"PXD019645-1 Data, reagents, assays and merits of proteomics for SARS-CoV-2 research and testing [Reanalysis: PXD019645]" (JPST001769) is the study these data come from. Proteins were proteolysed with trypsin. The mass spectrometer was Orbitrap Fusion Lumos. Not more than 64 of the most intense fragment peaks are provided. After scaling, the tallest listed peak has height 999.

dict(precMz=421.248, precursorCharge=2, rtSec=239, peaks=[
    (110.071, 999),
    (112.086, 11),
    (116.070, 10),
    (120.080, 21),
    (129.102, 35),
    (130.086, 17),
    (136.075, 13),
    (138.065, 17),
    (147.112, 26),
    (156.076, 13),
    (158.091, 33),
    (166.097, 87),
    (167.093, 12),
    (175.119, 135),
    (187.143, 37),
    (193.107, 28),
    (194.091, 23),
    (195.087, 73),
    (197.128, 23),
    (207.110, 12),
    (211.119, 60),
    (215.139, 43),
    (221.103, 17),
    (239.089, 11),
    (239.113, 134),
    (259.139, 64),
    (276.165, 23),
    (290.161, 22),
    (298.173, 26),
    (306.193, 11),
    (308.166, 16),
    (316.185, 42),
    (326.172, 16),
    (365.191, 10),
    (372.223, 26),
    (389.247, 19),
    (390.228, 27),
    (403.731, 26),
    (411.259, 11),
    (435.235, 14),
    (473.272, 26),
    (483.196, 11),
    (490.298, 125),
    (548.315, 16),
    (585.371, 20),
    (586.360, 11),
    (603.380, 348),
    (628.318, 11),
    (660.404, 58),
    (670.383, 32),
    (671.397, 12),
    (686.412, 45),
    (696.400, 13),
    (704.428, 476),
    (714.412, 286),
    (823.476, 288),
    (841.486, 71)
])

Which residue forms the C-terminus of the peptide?
Arginine, symbol R.

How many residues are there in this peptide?
Number of residues: 7.

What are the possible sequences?
HTTLLTR
Estimated confidence: probable, 95%
Alternative assignments: nothing close

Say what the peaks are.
{"immonium H": 110.071, "immonium R-NH3": 112.086, "y1-NH3": 158.091, "y1": 175.119, "TL-CO internal": 187.143, "TL-H2O internal": 197.128, "a2": 211.119, "TL internal": 215.139, "b2-H2O": 221.103, "b2": 239.113, "y2-NH3": 259.139, "y2": 276.165, "TTL-H2O internal": 298.173, "TTL internal": 316.185, "y3-NH3": 372.223, "y3": 389.247, "b4-H2O": 435.235, "b5-H2O": 548.315, "y5-H2O": 585.371, "y5-NH3": 586.360, "y5": 603.380, "y6-H2O": 686.412, "y6": 704.428, "p": 841.486}